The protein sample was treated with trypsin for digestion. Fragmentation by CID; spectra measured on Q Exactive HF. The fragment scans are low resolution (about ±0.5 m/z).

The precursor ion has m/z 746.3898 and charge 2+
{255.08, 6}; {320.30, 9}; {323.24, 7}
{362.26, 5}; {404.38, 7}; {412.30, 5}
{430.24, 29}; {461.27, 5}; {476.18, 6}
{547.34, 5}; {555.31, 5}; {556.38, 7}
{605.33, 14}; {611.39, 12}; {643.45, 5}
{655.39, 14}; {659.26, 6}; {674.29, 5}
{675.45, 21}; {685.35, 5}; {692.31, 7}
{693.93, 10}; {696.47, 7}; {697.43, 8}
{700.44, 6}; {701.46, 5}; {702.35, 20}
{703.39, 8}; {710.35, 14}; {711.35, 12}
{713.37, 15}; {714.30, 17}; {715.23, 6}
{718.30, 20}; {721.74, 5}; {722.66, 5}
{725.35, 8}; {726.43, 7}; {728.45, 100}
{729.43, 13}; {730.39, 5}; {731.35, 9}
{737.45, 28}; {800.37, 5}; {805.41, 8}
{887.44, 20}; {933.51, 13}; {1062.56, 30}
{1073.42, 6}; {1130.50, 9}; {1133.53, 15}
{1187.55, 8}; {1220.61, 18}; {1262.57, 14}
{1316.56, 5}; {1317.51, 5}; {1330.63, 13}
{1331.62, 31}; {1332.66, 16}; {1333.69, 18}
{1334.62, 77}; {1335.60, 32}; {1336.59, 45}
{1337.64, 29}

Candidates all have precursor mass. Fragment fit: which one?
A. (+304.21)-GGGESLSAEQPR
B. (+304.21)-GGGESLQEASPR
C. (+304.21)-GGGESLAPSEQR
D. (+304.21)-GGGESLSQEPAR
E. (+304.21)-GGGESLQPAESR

The peptide is (+304.21)-GGGESLQEASPR (B). The b and y ion matches total 11 for A, 15 for B, 10 for C, 10 for D and 11 for E.

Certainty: 0.99
Assignments: 430.24 y4; 800.37 y7; 887.44 y8; 1073.42 y10; 1130.50 y11; 362.26 b1; 476.18 b3; 605.33 b4; 692.31 b5; 805.41 b6; 933.51 b7; 1062.56 b8; 1133.53 b9; 1220.61 b10; 255.08 y2-NH3; 412.30 y4-H2O; 674.29 b5-H2O; 737.45 parent-H2O++